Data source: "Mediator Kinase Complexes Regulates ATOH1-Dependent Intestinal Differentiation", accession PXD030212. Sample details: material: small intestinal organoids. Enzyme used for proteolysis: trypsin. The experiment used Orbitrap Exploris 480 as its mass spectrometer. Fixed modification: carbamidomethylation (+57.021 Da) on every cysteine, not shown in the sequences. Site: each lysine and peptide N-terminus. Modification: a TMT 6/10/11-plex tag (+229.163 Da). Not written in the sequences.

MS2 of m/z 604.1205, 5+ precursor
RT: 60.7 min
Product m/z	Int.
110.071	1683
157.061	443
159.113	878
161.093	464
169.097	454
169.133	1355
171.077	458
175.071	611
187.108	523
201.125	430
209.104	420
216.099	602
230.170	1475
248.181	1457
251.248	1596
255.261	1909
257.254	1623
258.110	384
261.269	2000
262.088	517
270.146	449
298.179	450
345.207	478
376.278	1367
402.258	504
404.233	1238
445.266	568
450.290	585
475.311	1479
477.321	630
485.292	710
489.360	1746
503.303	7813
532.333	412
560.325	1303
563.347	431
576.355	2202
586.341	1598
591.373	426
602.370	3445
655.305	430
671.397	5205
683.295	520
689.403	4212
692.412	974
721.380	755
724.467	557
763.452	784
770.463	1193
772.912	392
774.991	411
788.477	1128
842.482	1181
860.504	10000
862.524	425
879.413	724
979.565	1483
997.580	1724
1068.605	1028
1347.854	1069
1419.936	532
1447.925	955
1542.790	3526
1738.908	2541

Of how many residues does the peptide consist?
25 residues.

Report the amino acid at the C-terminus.
K (lysine).

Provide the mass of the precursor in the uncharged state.
Evaluating 5 × (m/z − 1.00728) gives 3015.566 Da.

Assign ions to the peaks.
mz,ion
376.278,y(1)
477.321,y(2)
591.373,y(3)
692.412,y(4)
763.452,y(5)
860.504,y(6)
997.580,y(7)
1068.605,y(8)
721.380,y(11)^2+
1542.790,y(12)
1738.908,y(14)
404.233,b(2)
503.303,b(3)
602.370,b(4)
689.403,b(5)
788.477,b(6)
842.482,y(6)-18
979.565,y(7)-18
485.292,b(3)-18
671.397,b(5)-18
770.463,b(6)-18
475.311,a(3)
157.061,int(SS-18)
159.113,int(SV-28)
169.097,int(PA)
175.071,int(SS)
187.108,int(SV)
201.125,int(VT)
209.104,int(AH)
216.099,int(SQ)
262.088,int(TC)
270.146,int(PAT)
110.071,imm. H
230.170,intact tag

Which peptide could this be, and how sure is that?
SSVVSVTSSSQPVTCNVAHPATNTK (99%)

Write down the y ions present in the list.
y1, y2, y3, y4, y5, y6, y7, y8, y11, y12 and y14.

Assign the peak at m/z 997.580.
Peak at m/z 997.580, assigned y(7): the last 7 residues (HPATNTK), charge 1+.

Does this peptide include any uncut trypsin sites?
No missed cleavages.

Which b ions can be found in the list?
b2, b3, b4, b5 and b6.